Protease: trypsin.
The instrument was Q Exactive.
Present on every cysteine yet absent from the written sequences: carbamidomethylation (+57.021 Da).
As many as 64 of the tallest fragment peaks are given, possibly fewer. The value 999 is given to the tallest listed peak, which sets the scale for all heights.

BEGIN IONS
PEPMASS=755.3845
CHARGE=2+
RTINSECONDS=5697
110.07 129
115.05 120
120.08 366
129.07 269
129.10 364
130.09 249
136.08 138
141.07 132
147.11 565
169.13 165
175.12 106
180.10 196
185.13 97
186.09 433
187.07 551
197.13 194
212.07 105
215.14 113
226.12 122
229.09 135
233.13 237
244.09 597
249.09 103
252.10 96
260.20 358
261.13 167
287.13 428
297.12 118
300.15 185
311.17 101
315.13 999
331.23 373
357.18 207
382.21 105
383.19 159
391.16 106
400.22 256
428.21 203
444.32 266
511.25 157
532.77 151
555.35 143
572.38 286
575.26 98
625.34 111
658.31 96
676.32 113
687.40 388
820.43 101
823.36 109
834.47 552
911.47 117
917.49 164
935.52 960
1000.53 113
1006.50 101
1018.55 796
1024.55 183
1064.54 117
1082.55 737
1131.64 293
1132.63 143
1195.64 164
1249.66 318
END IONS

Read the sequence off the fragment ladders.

The precursor's neutral mass is 1508.754 Da, given m/z 755.3845 and charge 2+.

Reading from the C-terminal end, the y series starts at water plus a proton (19.018):
y1 147.11: +128.09 = K
y2 260.20: +113.09 = L/I
y3 331.23: +71.03 = A
y4 444.32: +113.09 = L/I
y5 572.38: +128.06 = Q
y6 687.40: +115.02 = D
y7 834.47: +147.07 = F
y8 935.52: +101.05 = T
y9 1082.55: +147.03 = M(+15.99)
y10 1195.64: +113.09 = L/I
The last y ion falls 314.12 short of MH+, which corresponds to a gap consistent with Q + W

b series (read from the N-terminus; start 1.007, a proton):
b 129.07: +128.06 = a gap consistent with Q, or A + G
b 186.09: +57.02 = G
b 315.13: +129.04 = E
b 428.21: +113.08 = L/I
b 823.36: +395.15 = unidentified residues

What the steps support is {128.06}GELM(+15.99)TFDQLALK; they leave the rest open. I and L are not distinguished.

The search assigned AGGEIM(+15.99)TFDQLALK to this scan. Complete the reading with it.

AG accounts for the 128.06 gap (calc. 128.059).
Calculated mass 1508.754 Da; observed 1508.754 Da.

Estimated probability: 99%
Fragment annotation: 315.13 (b4); 935.52 (y8); 1018.55 (y9-CH4SO); 1082.55 (y9); 244.09 (DQ internal); 147.11 (y1); 834.47 (y7); 187.07 (GE internal); 186.09 (b3); 287.13 (a4); 687.40 (y6); 331.23 (y3); 120.08 (imm F); 129.10 (y1-H2O); 260.20 (y2); 1131.64 (y10-CH4SO); 572.38 (y5); 129.07 (b2); 444.32 (y4); 400.22 (a5); 130.09 (y1-NH3); 233.13 (IM(+15.99)-CO internal); 357.18 (DQL internal); 428.21 (b5); 300.15 (GEI internal); 261.13 (IM(+15.99) internal); 1195.64 (y10); 511.25 (b6-CH4SO); 532.77 (y9-H2O^2+); 555.35 (y5-NH3); 115.05 (GG internal); 297.12 (b4-H2O); 1064.54 (y9-H2O); 823.36 (b8); 391.16 (FDQ internal); 249.09 (M(+15.99)T internal); 185.13 (LA internal)